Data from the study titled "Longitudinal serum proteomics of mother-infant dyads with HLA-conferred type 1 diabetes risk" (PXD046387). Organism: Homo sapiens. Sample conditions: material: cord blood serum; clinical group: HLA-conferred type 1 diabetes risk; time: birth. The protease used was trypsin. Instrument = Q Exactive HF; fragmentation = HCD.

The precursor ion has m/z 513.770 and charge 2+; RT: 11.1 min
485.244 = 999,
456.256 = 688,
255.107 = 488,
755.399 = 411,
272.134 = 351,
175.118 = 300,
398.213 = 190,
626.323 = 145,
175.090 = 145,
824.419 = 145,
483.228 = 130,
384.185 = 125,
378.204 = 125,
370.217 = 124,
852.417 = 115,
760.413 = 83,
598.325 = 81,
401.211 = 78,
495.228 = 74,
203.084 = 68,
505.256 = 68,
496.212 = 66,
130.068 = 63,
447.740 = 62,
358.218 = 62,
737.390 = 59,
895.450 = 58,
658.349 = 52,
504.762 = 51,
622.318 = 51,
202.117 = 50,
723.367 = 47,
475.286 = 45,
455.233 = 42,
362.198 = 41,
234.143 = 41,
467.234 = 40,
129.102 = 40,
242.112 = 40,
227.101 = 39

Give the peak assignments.
- y8 2+, 456.26
- b2-NH3, 255.11
- y7, 755.40
- b2, 272.13
- y1, 175.12
- int(RPSG), 398.21
- b6, 626.32
- a8, 824.42
- y3-NH3, 384.19
- y7 2+, 378.20
- b8, 852.42
- a6, 598.33
- y3, 401.21
- b5-H2O, 495.23
- p-NH3 2+, 505.26
- b5-NH3, 496.21
- y8-NH3 2+, 447.74
- y7-H2O, 737.39
- y6, 658.35
- p-H2O 2+, 504.76
- int(PSG), 242.11
- int(PE), 227.10

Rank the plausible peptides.
DRPSGIPER 99%

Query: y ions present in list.
y1, y3, y6, y7 and y8.

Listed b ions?
b2, b6 and b8.

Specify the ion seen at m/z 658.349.
The peak at m/z 658.349 belongs to y6, i.e. the last 6 residues (SGIPER), charge 1+.

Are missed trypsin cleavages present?
No missed sites.